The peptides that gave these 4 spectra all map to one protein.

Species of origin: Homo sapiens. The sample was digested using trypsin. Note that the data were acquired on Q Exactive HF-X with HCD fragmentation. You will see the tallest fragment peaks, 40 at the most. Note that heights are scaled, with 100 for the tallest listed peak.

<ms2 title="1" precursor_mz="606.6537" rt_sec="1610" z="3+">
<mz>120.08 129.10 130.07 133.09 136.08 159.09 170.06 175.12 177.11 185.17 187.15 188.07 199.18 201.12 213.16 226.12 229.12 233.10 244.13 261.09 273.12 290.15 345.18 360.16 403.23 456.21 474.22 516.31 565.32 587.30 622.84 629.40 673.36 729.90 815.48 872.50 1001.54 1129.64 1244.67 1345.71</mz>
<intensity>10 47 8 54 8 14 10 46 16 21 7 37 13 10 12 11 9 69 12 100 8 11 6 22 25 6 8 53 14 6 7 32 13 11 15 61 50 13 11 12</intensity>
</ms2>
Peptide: MEVLTDKEGWILIDR (near certain)
Ion assignments: 159.09 (immonium W) | 175.12 (y1) | 185.17 (int VL-CO) | 201.12 (int EV-CO) | 213.16 (int VL) | 229.12 (int EV) | 233.10 (a2) | 244.13 (int DK) | 261.09 (b2) | 273.12 (y2-NH3) | 290.15 (y2) | 345.18 (int TDK) | 360.16 (b3) | 403.23 (y3) | 474.22 (int TDKE) | 516.31 (y4) | 565.32 (y9++) | 622.84 (y10++) | 629.40 (y5) | 673.36 (y11++) | 729.90 (y12++) | 815.48 (y6) | 872.50 (y7) | 1001.54 (y8) | 1129.64 (y9) | 1244.67 (y10) | 1345.71 (y11)

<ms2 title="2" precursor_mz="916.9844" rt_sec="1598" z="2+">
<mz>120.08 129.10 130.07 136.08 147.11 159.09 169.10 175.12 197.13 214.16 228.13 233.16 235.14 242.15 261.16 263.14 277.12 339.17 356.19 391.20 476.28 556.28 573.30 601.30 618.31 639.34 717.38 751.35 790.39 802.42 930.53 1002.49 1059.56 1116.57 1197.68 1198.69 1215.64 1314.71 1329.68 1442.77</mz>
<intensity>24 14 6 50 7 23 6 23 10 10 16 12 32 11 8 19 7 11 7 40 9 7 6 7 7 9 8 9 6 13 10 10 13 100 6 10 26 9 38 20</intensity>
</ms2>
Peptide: YVQLNVGGSLYYTTVR (near certain)
Ion assignments: 136.08 (immonium Y) | 175.12 (y1) | 214.16 (int QL-CO) | 228.13 (int VQ) | 235.14 (a2) | 242.15 (int QL) | 263.14 (b2) | 356.19 (int QLN) | 391.20 (b3) | 476.28 (y4) | 601.30 (b5-NH3) | 639.34 (y5) | 717.38 (b6) | 802.42 (y6) | 1059.56 (y9) | 1116.57 (y10) | 1215.64 (y11) | 1329.68 (y12) | 1442.77 (y13)

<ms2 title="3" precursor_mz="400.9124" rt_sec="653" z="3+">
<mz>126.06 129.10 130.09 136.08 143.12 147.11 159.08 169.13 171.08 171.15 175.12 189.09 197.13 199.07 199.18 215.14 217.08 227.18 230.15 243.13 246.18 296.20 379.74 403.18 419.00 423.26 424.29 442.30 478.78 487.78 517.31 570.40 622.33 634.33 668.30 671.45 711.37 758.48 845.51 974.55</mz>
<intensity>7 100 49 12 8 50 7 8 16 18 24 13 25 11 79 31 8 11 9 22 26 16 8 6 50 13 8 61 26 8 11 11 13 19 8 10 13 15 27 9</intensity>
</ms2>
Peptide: LIESSTKPVVK (near certain)
Ion assignments: 129.10 (y1-H2O) | 130.09 (y1-NH3) | 147.11 (y1) | 169.13 (int PV-CO) | 171.08 (int ST-H2O) | 189.09 (int ST) | 197.13 (int PV) | 199.07 (int ES-H2O) | 199.18 (a2) | 215.14 (int IE-CO) | 217.08 (int ES) | 227.18 (b2) | 230.15 (int TK) | 243.13 (int IE) | 246.18 (y2) | 296.20 (int PVV) | 379.74 (y7++) | 423.26 (y8++) | 424.29 (y4-H2O) | 442.30 (y4) | 478.78 (y9-H2O++) | 487.78 (y9++) | 570.40 (y5) | 671.45 (y6) | 758.48 (y7) | 845.51 (y8) | 974.55 (y9)

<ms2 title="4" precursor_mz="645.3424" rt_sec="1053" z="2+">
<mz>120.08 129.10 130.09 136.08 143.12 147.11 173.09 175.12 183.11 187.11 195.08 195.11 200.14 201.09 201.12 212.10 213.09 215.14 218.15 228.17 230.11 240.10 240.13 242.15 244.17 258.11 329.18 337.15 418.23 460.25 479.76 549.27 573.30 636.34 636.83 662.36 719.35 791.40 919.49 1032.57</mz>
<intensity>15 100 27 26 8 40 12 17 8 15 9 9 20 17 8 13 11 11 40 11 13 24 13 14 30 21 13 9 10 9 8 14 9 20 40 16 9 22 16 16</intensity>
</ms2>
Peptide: QEIKELMAEAK (near certain)
Ion assignments: 129.10 (y1-H2O) | 130.09 (y1-NH3) | 147.11 (y1) | 173.09 (int AE-CO) | 200.14 (y2-H2O) | 201.09 (int AE) | 201.12 (y2-NH3) | 218.15 (y2) | 230.11 (a2) | 240.10 (b2-H2O) | 258.11 (b2) | 329.18 (y3-H2O) | 418.23 (y4) | 460.25 (y8++) | 549.27 (y5) | 636.34 (prec-H2O++) | 636.83 (prec-NH3++) | 662.36 (y6) | 791.40 (y7) | 919.49 (y8) | 1032.57 (y9)

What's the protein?
BTB/POZ domain-containing adapter for CUL3-mediated RhoA degradation protein 2 (TNFAIP1, Q13829).

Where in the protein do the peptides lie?
YVQLNVGGSLYYTTVR (29-44), MEVLTDKEGWILIDR (61-75), QEIKELMAEAK (99-109), LIESSTKPVVK (149-159).

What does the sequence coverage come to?
17% of the protein: 53 of 316 residues.